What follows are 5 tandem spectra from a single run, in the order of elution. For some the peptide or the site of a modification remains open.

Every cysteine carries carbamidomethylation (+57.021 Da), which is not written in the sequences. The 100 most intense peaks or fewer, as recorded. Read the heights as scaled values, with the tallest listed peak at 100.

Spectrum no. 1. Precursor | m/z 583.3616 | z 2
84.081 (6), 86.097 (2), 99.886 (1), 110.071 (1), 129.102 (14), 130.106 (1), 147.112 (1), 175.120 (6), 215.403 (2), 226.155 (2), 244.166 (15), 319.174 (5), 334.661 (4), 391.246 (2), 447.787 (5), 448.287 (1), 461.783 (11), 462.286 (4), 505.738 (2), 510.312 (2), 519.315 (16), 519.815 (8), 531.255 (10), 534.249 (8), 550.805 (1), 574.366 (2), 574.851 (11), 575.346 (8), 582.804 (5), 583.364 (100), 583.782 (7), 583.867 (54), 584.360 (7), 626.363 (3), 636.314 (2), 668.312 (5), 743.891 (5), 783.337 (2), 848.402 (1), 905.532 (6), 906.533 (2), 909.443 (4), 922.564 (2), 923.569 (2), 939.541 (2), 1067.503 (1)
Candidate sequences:
- ARRPAGTVLPK (0.55)
Observed mass: 1164.709 Da
Matched peaks:
- 147.112: y_1
- 244.166: y_2
- 922.564: b_9
- 461.783: b_9^2
- 510.312: b_10^2
- 129.102: y_1-H2O
- 226.155: y_2-H2O
- 905.532: b_9-NH3
- 574.366: precursor-H2O^2
- 574.851: precursor-NH3^2
- 583.364: precursor^2
- 84.081: imm K-NH3
- 86.097: imm L/I
- 130.106: y_1-H2O iso1
- 462.286: b_9^2 iso1
- 583.867: precursor^2 iso1
- 906.533: b_9-NH3 iso1
- 923.569: b_9 iso1
Looks chimeric with: VGGGLDHPDGSR [z=2] - y_1 175.120, y_3 319.174, y_5 531.255, b_7 636.314, y_6 668.312, y_7 783.337

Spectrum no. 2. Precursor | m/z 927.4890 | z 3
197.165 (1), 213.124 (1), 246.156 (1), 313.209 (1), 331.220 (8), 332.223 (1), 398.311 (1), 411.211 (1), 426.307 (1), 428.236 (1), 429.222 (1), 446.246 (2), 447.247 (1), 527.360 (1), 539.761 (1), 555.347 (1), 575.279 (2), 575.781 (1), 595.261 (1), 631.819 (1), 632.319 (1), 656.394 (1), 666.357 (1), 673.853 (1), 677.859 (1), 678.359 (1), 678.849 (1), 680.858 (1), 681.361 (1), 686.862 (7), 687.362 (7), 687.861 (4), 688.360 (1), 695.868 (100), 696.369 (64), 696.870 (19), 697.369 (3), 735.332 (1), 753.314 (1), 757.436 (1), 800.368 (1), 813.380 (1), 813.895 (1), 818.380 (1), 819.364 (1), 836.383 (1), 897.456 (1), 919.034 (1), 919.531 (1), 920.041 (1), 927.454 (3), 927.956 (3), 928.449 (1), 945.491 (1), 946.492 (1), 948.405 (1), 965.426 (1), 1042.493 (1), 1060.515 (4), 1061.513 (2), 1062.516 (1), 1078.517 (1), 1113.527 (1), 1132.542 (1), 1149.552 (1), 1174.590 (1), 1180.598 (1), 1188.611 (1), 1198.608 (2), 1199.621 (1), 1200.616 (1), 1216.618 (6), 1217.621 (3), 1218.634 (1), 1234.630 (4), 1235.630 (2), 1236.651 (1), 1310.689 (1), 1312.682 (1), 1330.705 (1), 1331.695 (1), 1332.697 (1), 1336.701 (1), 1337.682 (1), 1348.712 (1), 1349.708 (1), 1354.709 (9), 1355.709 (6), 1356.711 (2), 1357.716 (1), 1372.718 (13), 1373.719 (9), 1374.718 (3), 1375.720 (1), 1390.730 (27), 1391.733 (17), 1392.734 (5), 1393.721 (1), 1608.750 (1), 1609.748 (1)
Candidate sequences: no peptide assigned
Observed mass: 2779.445 Da

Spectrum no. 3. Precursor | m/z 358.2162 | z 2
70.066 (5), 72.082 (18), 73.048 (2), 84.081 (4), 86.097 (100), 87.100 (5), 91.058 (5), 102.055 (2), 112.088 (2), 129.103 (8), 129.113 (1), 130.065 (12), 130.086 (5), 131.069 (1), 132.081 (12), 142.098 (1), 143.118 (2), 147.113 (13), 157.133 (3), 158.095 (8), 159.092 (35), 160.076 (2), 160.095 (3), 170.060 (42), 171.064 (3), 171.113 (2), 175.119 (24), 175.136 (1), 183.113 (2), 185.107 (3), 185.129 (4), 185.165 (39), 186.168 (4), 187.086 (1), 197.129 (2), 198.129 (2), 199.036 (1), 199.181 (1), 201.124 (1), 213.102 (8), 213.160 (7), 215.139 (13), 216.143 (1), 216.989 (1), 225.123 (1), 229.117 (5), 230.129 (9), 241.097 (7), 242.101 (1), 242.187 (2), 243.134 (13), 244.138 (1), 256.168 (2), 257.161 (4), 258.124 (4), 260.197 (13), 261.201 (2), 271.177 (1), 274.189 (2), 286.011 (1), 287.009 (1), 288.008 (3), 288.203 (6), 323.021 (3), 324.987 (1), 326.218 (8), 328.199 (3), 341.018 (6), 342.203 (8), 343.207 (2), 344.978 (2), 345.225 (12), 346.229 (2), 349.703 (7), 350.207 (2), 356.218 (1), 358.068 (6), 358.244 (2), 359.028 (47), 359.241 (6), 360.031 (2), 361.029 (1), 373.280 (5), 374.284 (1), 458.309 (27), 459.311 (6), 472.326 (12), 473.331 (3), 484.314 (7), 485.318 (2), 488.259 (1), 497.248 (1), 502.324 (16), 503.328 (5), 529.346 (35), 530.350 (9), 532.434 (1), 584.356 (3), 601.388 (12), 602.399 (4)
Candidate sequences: not identified
Observed mass: 714.418 Da

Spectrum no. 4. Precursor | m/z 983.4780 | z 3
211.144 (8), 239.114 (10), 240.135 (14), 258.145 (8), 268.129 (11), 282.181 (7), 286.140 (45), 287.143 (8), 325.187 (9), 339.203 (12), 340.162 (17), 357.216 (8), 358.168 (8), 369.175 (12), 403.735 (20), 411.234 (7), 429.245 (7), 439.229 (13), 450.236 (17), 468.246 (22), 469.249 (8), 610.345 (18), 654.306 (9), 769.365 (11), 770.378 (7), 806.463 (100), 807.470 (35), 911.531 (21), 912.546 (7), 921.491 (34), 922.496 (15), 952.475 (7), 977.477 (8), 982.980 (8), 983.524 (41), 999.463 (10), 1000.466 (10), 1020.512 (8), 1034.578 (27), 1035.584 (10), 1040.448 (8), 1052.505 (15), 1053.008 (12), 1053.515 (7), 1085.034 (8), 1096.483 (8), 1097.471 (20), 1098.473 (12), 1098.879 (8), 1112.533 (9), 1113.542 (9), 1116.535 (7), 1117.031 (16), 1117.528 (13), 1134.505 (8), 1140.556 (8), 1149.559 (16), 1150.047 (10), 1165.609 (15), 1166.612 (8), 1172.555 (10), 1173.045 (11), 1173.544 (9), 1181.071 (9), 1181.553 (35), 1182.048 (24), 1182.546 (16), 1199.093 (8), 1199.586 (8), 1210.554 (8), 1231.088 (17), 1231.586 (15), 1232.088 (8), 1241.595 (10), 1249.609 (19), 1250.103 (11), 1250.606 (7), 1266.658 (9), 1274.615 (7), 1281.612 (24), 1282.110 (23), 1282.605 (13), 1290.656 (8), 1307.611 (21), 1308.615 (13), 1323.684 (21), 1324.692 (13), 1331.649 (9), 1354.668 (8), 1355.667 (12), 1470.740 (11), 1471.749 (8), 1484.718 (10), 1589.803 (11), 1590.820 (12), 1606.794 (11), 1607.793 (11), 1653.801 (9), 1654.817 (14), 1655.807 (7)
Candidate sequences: unidentified
Observed mass: 2947.412 Da
Part of the spectrum fits: EGVVTVEESNTFGLELELTEGM(ox)RFDK [z=3] - b_3 286.140, y_6 769.365, y_8 999.463, y_9 1112.533, y_11 1354.668

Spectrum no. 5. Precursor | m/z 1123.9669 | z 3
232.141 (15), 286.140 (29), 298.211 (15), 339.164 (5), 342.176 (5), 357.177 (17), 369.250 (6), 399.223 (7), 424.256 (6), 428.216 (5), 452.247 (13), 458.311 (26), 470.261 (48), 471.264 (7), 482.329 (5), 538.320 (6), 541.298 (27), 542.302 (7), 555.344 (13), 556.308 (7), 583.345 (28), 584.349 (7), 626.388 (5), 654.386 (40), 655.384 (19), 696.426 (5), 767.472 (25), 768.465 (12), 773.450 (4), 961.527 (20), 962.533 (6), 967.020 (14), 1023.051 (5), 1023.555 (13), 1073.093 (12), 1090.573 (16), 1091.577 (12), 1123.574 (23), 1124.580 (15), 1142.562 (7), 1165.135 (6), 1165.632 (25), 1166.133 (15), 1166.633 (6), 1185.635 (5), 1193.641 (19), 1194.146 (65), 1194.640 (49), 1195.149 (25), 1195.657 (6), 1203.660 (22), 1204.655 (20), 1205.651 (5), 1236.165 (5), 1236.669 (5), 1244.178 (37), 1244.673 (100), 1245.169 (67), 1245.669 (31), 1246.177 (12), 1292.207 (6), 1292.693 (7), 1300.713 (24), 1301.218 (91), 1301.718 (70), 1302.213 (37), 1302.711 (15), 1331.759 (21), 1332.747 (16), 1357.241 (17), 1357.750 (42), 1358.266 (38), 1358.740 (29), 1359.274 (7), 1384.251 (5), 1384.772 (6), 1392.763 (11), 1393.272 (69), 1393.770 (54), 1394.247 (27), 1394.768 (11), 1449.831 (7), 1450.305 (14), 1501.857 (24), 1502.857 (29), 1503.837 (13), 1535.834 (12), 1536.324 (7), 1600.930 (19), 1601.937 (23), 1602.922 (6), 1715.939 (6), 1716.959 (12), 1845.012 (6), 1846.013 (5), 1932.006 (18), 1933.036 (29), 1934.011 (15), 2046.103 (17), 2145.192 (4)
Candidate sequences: no peptide assigned
Observed mass: 3368.879 Da
Part of the spectrum fits: AILGDIAILTGGQVISEDVGLKLESTSLDLLGR [z=3] - y_2 232.141, b_3 298.211, y_4 458.311, b_5 470.261, b_6 583.345, b_7 654.386, y_7 773.450, y_9 961.527, y_10 1090.573, y_11 1203.660, y_12 1331.759, y_14 1501.857, y_15 1600.930

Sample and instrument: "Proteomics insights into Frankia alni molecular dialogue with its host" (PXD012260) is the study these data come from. Biological source: Frankia alni ACN14a. Sample details: strain: ACN14a. Digestion protease: trypsin. Source instrument: Q Exactive.